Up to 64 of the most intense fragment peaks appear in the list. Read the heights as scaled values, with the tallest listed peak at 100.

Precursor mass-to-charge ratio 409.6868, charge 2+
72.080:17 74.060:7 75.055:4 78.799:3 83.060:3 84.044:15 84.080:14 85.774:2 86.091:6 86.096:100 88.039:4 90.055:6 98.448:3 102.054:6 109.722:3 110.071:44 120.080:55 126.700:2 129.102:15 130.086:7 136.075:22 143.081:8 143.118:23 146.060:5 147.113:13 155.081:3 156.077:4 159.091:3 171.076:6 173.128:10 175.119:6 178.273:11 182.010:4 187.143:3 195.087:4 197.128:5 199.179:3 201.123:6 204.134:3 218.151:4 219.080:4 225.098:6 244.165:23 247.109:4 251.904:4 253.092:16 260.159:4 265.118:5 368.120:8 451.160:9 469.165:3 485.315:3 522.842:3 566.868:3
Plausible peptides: no reliable match
Neutral mass: 817.359 Da

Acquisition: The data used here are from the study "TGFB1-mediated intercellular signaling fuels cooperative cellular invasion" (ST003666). Species sampled: Homo sapiens. Recorded for this sample: material: conditioned medium; strain: follower subpopulation. Proteins were digested with trypsin. Fragmentation was carried out by HCD, with Thermo Orbitrap Fusion Lumos Tribrid as the instrument.